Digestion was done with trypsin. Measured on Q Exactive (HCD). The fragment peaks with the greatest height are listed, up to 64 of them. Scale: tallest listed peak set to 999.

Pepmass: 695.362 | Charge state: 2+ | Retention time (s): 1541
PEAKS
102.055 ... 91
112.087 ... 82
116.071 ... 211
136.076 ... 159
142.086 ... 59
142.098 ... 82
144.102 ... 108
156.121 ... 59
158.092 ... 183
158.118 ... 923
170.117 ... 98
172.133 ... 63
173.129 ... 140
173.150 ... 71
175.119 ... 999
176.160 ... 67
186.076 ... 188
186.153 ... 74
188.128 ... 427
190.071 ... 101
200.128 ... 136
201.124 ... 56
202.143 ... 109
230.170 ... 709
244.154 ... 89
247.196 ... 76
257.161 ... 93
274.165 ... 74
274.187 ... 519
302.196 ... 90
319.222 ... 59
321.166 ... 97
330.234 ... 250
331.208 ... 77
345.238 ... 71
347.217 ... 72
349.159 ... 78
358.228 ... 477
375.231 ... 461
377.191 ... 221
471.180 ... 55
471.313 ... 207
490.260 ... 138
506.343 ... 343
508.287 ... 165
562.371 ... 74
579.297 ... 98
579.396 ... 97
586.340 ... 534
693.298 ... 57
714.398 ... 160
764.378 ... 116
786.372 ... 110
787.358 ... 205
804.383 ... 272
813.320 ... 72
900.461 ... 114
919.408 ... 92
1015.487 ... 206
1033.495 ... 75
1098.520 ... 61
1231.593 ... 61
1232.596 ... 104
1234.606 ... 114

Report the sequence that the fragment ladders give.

Precursor neutral mass is 1388.709 Da (m/z 695.362, charge state 2+).

The y ladder begins at 19.018 (water plus a proton) and is read from the C-terminus:
y1 175.119: +156.101 = R
y2 274.187: +99.068 = V
y3 375.231: +101.044 = T
y4 490.260: +115.029 = D
y ion 804.383: +314.123 = possibly Q + W
y ion 919.408: +115.025 = D
Step from the final y ion to the whole peptide (MH+): 470.31 = possibly L/I + Q, after taking off the terminal +229.16

b series from the N-terminal end, starting value H+ (1.007):
b1 358.228: +357.221 = Q with the terminal +229.16
b2 471.313: +113.085 = L/I
b3 586.340: +115.027 = D
b4 714.398: +128.058 = Q
b ion 900.461: +186.063 = possibly W, or A + D, or E + G
b ion 1015.487: +115.026 = D
Subtract the last b ion from the whole peptide (MH+, less water): 356.22 = a gap, left open

These singly charged ions give only part of the sequence: (+229.16)-QLDQ<gap 186.063>DTVR. Read L as L or I.

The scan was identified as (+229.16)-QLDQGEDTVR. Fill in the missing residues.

186.063 Da is GE, whose residues add up to 186.064.
Calculated mass 1388.710 Da; observed 1388.709 Da.

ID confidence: very high
Peak annotations:
- 175.119: y1
- 230.170: cleaved tag
- 586.340: b3
- 274.187: y2
- 358.228: b1
- 375.231: y3
- 804.383: y7
- 330.234: a1
- 471.313: b2
- 1015.487: b7
- 787.358: y7-NH3
- 158.092: y1-NH3
- 714.398: b4
- 173.129: internal TV-CO
- 490.260: y4
- 900.461: b6
- 786.372: y7-H2O
- 257.161: y2-NH3
- 919.408: y8
- 102.055: immonium E
- 112.087: immonium R-NH3
- 1098.520: b8-H2O
- 201.124: internal TV